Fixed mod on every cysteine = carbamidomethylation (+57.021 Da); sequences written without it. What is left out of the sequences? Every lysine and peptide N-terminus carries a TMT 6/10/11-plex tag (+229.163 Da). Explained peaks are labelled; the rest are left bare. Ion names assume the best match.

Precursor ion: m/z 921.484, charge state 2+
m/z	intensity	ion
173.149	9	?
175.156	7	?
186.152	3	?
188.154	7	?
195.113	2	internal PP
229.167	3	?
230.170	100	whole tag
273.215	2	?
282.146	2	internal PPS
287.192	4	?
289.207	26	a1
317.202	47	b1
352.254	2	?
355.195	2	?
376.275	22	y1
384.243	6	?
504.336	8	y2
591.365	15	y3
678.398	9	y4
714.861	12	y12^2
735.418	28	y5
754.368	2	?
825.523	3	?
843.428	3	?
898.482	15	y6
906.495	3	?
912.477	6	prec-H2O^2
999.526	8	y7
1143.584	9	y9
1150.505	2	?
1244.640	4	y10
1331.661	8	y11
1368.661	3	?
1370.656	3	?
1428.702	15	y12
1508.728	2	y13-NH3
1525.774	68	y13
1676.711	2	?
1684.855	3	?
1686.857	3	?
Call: SPPSTGSTYGSSQK
ID confidence: very strong
Theoretical neutral mass: 1840.9573 Da; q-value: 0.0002; From protein: Thyroid hormone receptor-associated protein 3 (THRAP3, Q9Y2W1); Position in protein: 320-333; Observed mass: 1840.953 Da

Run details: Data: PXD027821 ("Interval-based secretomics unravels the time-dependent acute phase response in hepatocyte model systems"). Origin (species): Homo sapiens. Experimental condition: material: secretome (cell culture supernatant). Digestion: trypsin. The instrument in this experiment was Q Exactive.